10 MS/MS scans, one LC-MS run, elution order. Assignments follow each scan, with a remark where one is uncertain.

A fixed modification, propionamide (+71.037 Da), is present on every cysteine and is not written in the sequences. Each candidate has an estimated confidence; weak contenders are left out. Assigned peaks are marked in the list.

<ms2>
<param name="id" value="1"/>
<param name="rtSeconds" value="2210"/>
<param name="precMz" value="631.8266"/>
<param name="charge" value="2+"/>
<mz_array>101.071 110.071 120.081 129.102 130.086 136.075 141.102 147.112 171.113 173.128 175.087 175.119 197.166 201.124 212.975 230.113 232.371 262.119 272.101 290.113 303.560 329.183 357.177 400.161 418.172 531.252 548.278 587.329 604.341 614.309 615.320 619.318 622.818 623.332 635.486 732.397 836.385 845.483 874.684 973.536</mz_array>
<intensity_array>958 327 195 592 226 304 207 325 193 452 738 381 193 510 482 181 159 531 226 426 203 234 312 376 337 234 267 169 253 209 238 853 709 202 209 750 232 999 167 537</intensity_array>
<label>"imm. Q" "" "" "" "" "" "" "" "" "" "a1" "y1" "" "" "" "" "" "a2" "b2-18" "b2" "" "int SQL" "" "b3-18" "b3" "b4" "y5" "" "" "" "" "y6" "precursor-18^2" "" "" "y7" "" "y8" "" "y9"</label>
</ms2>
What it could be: {"W(+15.99)SQLLANSATR": "75%"}

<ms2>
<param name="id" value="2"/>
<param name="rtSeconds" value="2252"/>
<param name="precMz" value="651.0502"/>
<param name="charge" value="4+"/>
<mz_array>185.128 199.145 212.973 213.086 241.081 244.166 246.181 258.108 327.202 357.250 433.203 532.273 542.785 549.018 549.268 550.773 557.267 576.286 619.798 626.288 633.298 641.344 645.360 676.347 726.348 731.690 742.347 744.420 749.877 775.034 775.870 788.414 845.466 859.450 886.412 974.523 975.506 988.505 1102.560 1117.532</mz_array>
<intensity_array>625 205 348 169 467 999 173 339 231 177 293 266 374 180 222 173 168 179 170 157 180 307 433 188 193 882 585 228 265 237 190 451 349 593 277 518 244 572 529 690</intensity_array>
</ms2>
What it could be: unknown

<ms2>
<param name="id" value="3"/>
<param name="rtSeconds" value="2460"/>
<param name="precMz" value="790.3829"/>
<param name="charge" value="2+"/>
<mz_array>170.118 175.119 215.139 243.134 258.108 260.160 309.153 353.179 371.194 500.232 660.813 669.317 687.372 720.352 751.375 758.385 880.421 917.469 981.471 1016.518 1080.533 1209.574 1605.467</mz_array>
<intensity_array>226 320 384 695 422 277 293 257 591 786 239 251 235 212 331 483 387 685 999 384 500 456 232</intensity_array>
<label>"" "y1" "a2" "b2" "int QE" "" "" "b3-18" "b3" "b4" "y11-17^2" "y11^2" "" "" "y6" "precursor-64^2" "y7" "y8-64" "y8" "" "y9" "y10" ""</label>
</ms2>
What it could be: {"(+27.99)-TLQEVTEM(+15.99)DSVKR": "80%"}

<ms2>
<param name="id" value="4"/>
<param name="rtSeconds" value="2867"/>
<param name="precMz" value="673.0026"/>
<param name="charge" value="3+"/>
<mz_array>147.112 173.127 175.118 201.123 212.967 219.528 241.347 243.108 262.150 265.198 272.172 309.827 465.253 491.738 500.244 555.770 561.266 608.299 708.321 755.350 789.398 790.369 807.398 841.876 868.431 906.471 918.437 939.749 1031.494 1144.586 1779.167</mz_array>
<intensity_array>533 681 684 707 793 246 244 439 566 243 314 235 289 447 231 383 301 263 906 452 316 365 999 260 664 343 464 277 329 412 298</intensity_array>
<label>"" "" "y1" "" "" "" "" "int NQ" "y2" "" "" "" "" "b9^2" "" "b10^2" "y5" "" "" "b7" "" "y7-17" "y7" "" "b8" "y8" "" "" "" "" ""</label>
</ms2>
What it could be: {"M(+15.99)TGHQALINQVVFSPDSR picked at isotope +1": "95%"}

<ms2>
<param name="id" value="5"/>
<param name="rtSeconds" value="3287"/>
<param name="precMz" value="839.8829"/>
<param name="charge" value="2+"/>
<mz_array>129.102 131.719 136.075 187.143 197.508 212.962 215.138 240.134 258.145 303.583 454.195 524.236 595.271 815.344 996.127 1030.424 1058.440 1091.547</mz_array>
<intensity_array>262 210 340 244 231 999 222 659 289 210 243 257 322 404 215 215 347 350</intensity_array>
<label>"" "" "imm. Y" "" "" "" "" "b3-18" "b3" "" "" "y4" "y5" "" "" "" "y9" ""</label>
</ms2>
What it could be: {"GSIYSLNEGYAKDFD": "90%"}

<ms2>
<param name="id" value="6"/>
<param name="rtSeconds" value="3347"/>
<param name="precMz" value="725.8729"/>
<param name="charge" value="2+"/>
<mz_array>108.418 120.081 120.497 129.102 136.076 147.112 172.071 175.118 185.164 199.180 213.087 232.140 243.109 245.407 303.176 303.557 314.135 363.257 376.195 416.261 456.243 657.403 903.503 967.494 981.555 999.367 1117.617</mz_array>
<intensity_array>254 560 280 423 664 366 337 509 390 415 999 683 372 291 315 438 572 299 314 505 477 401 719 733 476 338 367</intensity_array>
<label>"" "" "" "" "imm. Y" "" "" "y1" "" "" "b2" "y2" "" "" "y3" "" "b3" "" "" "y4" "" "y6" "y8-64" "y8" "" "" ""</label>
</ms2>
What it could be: {"PDTGLYM(+15.99)LQLAGR": "99%"}

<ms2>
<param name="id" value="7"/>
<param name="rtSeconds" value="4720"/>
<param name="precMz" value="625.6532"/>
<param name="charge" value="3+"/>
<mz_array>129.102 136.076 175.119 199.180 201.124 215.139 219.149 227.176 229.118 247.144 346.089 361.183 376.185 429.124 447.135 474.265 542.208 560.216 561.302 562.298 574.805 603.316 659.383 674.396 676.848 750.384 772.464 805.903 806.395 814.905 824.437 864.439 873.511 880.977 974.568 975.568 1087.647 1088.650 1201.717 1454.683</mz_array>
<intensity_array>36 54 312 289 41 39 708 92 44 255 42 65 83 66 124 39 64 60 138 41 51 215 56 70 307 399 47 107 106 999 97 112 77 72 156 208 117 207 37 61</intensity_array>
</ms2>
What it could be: no reliable match

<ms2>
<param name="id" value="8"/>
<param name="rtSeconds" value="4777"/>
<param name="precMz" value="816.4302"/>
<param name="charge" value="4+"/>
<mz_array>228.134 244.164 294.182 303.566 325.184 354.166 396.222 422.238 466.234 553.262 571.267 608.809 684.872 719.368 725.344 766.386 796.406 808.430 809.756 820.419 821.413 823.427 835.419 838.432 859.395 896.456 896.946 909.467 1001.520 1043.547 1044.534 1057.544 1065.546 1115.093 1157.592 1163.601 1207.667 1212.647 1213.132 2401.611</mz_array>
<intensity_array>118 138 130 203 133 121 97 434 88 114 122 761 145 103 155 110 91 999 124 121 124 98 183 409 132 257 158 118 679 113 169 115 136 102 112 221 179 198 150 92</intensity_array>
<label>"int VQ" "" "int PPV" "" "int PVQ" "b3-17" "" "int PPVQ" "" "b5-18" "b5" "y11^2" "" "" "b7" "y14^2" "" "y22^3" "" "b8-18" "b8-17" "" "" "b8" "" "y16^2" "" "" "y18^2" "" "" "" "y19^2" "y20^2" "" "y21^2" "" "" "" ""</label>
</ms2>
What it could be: {"QLEAEPGLPPVQPLFITVDPERDTVAAMAR picked at isotope +2": "90%"}

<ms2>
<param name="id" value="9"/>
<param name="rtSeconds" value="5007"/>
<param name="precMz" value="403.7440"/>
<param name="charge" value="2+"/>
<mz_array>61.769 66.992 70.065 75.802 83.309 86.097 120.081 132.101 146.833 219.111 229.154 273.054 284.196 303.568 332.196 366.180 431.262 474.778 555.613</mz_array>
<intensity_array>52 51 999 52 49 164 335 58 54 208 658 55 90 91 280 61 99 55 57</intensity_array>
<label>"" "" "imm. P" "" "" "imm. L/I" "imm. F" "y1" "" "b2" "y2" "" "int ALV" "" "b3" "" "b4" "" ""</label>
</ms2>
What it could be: {"FALVFPL": "98%"}

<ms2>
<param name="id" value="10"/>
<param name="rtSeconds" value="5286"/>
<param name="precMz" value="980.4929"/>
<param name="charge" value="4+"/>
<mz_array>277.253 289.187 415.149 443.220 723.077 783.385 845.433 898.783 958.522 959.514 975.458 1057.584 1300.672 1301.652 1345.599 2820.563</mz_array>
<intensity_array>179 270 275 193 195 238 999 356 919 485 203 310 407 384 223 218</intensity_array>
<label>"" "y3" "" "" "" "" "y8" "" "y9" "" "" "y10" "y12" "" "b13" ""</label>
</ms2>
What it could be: {"NLPGGQQSSSQNFSEDTVVSILNTINEVIAENLEAAK picked at isotope +2": "55%"}

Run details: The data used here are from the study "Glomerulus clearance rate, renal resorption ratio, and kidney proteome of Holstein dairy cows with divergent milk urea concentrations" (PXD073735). Biological source: Bos taurus. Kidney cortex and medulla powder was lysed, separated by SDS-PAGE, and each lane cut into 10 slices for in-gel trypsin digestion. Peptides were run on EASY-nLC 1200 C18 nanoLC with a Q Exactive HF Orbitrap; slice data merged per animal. Recorded for this sample: strain: German Holstein; material: kidney cortex and medulla; medium: total mixed ration, 15% crude protein. Protease for the digest: trypsin. Instrument of acquisition: Q Exactive HF.